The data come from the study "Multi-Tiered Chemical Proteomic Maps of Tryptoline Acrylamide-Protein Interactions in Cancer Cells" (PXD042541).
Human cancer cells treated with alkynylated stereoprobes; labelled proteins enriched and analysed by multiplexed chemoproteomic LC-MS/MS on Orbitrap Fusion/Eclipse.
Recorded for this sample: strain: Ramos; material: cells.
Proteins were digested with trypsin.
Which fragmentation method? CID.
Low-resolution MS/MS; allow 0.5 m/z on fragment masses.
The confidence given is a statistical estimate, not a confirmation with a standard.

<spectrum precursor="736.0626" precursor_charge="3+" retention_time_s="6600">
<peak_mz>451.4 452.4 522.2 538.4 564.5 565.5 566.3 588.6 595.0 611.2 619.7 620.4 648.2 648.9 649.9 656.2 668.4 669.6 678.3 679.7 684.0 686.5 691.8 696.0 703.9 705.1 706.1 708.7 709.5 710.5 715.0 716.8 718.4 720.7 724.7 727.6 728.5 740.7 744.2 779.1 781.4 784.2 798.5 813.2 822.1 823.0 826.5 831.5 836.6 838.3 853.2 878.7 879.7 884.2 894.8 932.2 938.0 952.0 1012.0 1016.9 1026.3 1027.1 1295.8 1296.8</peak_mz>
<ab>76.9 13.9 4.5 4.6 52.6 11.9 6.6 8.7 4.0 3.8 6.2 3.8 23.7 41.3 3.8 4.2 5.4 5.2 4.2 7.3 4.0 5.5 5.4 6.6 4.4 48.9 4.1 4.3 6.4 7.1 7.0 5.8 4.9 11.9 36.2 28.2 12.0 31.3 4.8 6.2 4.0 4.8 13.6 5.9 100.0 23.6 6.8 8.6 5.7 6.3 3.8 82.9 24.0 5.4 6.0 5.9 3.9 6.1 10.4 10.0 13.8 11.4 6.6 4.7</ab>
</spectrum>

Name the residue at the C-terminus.
Lysine, K.

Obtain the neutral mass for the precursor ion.
(m/z − 1.00728) × 3 = 2205.166 Da.

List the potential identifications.
(tmtpro)-AYEYDEYGLAYIK(tmtpro)
Certainty: 99%
Competing matches: none close

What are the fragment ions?
451.4 [y1] | 452.4 [y1 M+1] | 538.4 [b6(2+)] | 564.5 [y2] | 565.5 [y2 M+1] | 648.2 [b8(2+)] | 668.4 [b3] | 705.1 [b9(2+)] | 709.5 [y3-H2O] | 710.5 [y3-NH3] | 727.6 [y3] | 728.5 [y3 M+1] | 740.7 [b10(2+)] | 798.5 [y4] | 822.1 [b11(2+)] | 831.5 [b4] | 878.7 [b12(2+)]

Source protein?
Zinc finger protein 655 (ZNF655, Q8N720), residues 357 to 369.

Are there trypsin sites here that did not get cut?
No missed sites.